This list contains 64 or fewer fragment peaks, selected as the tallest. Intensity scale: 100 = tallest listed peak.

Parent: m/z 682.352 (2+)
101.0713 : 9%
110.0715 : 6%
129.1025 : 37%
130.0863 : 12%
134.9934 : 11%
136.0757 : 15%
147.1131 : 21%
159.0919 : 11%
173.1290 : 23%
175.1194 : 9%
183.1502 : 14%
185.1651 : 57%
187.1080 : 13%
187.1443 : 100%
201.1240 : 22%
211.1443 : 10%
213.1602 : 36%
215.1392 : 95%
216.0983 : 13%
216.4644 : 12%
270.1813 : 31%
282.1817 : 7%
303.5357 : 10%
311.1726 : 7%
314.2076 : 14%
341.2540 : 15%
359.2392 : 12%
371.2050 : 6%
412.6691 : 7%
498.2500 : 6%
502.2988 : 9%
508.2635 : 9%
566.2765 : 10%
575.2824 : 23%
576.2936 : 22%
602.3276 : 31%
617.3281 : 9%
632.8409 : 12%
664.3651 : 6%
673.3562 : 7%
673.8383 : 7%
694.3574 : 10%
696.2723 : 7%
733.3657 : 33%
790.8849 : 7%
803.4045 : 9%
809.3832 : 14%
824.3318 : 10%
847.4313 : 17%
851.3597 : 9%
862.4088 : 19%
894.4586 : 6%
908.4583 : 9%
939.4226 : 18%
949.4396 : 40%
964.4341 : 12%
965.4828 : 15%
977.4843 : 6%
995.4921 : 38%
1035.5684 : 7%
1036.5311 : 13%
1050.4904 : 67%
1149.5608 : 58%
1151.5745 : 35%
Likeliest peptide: TIVTSEMGADIAR
Match probability: 0.99
Modified residues: none
Intensity explained: 53%
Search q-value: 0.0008
Observed mass: 1362.689 Da
Fragment assignments: int(VT-CO) at 173.1290, y1 at 175.1194, int(IV-CO) at 185.1651, a2 at 187.1443, int(VT) at 201.1240, int(IV) at 213.1602, b2 at 215.1392, b3 at 314.2076, y3 at 359.2392, y11-H2O 2+ at 566.2765, y11 2+ at 575.2824, y6 at 602.3276, p-NH3 2+ at 673.8383, y7 at 733.3657, y8 at 862.4088, y9 at 949.4396, y10 at 1050.4904, y11 at 1149.5608
Probable second peptide in the scan: WDHEQQLVLEKNDKYWDAANVK, 4+, precursor 683.09. Ions: y1 at 147.1131, y5 at 502.2988, y6 at 617.3281, b5 at 696.2723, y7 at 803.4045, b6 at 824.3318

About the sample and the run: The sample was sourced from Cohnella sp. Sample conditions: strain: 56 VKM B-36720; genome: JAZDQE000000000; material: culture supernatant (secretome); extract: in-gel tryptic digest. The digest was prepared with trypsin. Fragmentation: HCD; instrument: Q Exactive HF.